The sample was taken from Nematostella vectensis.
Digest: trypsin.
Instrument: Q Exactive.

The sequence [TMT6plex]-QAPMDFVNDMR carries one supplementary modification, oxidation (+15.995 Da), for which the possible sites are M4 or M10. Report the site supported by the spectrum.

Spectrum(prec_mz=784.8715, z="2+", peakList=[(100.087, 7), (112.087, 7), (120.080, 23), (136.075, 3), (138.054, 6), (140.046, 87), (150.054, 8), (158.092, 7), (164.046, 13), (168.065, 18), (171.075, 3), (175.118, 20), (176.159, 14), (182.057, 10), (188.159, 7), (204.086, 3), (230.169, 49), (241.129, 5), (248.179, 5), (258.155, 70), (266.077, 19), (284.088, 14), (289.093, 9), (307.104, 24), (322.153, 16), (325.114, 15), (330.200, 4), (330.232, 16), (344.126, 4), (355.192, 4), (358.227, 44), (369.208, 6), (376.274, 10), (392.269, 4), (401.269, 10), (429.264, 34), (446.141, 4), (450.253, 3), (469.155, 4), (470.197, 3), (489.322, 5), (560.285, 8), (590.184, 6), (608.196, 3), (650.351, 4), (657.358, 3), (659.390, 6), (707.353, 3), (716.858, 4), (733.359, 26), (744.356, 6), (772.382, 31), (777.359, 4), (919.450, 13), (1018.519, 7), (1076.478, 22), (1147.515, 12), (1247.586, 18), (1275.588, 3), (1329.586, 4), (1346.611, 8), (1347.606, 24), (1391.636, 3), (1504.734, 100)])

y2 at 322.153, b5 at 772.382 and b9 at 1247.586 can be explained by M10 but not by M4. The modification lies on M10, hence [TMT6plex]-QAPMDFVNDM[Oxidation]R.

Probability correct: 99%
Annotated peaks:
* 112.09 = imm R-NH3
* 120.08 = imm F
* 158.09 = y1-NH3
* 175.12 = y1
* 230.17 = intact tag
* 258.16 = y2-CH4SO
* 322.15 = y2
* 330.23 = a1
* 344.13 = int PMD
* 358.23 = b1
* 401.27 = a2
* 429.26 = b2
* 657.36 = b4
* 733.36 = y6-CH4SO
* 772.38 = b5
* 919.45 = b6
* 1018.52 = b7
* 1076.48 = y9-CH4SO
* 1147.52 = y10-CH4SO
* 1247.59 = b9